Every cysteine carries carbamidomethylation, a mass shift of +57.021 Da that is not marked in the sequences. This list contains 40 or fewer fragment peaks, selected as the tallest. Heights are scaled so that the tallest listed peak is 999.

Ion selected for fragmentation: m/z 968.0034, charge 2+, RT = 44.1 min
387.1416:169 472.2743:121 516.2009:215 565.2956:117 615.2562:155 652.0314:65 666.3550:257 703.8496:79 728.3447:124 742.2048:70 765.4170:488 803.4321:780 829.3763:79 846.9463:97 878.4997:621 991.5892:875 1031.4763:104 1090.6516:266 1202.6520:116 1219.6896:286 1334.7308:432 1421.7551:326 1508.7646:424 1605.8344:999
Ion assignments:
565.2956	y5
666.3550	y6 +T
765.4170	y7 +V
878.4997	y8 +I
991.5892	y9 +I
1090.6516	y10 +V
1219.6896	y11 +E
1334.7308	y12 +D
1421.7551	y13 +S
1508.7646	y14 +S
1605.8344	y15 +P
803.4321	y15^2+
846.9463	y16^2+ +S
1202.6520	y11-NH3
Call: ELSPSSDEVIIVTSSLMK - 0.99
Mods: none | Theoretical neutral mass: 1933.9918 Da | Precursor mass error: +0.2 ppm | Share of listed intensity explained: 84% | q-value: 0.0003 | Measured neutral mass: 1933.992 Da

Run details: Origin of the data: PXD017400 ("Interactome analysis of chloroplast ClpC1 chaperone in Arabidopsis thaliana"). The sample was obtained from Arabidopsis thaliana. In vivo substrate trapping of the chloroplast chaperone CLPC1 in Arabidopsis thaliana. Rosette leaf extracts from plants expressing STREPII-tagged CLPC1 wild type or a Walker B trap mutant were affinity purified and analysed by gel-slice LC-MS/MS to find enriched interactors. Experimental condition: material: rosette leaf, StrepTactin affinity eluate. Peptides were generated by digestion with trypsin. Spectra from Q Exactive.